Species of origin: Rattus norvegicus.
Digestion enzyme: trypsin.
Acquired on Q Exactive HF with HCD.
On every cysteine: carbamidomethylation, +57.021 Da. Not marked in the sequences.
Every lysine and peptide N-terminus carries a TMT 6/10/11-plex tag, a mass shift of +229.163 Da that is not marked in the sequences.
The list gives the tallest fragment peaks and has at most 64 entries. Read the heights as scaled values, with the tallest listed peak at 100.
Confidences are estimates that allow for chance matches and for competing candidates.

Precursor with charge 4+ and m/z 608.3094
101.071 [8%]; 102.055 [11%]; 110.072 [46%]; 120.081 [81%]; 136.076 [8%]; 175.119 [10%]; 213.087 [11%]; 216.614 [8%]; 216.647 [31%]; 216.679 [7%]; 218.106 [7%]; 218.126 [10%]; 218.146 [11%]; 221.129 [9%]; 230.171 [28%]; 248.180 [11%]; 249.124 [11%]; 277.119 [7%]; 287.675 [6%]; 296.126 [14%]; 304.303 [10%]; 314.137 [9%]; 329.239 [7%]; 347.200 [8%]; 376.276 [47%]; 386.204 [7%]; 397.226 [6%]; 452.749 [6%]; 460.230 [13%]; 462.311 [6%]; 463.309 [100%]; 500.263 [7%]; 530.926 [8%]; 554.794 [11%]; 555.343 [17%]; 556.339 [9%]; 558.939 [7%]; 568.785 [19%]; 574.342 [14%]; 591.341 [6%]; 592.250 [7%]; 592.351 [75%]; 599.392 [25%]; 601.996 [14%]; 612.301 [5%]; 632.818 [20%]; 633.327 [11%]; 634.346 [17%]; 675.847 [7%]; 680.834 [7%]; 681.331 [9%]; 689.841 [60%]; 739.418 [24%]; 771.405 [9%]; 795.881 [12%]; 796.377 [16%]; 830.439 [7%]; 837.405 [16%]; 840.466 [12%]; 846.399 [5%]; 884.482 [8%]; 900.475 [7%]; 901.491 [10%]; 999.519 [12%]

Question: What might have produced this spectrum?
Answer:
1. QFEHLN[Deamidated]HQNPDTFESK: 98%

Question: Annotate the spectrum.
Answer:
376.276,y1+
463.309,y2+
592.351,y3+
739.418,y4+
840.466,y5+
634.346,b3+
771.405,b4+
386.204,b4++
884.482,b5+
999.519,b6+
500.263,b6++
568.785,b7++
632.818,b8++
689.841,b9++
460.230,b9+++
795.881,b11++
530.926,b11+++
846.399,b12++
574.342,y3-H2O+
287.675,y3-H2O++
680.834,b9-H2O++
681.331,b9-NH3++
837.405,b12-H2O++
213.087,PD internal
221.129,TF-CO internal
249.124,TF internal
277.119,FE internal
296.126,PDT-H2O internal
314.137,PDT internal
101.071,immonium Q
102.055,immonium E
110.072,immonium H
120.081,immonium F
230.171,whole tag
796.377,b11++ isotope

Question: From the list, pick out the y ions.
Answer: y1, y2, y3, y4 and y5.